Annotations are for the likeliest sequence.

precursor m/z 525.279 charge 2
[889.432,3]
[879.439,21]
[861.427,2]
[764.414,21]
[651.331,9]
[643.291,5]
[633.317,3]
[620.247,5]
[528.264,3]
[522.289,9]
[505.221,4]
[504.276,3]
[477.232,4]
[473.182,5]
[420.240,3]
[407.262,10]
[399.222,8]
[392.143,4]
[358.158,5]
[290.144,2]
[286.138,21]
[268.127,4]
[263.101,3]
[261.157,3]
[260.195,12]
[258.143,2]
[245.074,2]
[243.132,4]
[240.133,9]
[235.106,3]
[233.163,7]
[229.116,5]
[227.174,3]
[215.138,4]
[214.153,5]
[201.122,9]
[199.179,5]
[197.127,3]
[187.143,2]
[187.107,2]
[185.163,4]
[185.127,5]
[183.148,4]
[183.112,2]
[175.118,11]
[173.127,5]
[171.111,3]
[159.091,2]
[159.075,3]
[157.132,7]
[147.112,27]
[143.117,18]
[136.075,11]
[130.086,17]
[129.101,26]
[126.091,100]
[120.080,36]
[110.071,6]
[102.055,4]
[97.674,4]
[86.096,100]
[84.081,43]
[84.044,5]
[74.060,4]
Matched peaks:
84.044  immonium E-H2O
84.081  immonium K-NH3
86.096  immonium L/I
102.055  a1+
120.080  immonium F
129.101  y1-H2O+
130.086  y1-NH3+
147.112  y1+
159.075  a2+
201.122  internal N(deam)L-CO
215.138  internal IE-CO
229.116  internal N(deam)L
233.163  internal LF-CO
243.132  internal IE
245.074  internal EN(deam)
258.143  a3+
261.157  internal LF
268.127  b3-H2O+
286.138  b3+
358.158  internal IEN(deam)
399.222  b4+
407.262  y3+
504.276  y4-H2O+
522.289  y4+
528.264  b5+
633.317  y5-H2O+
643.291  b6+
651.331  y5+
764.414  y6+
Interpretation: EGVIEN(deam)LFK
Certainty: 70%

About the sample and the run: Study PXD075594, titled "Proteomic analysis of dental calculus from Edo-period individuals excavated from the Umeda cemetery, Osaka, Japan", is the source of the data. This sample is of Homo sapiens origin. The protein sample was treated with trypsin for digestion. MS2 spectra: HCD, acquired on Q Exactive Plus.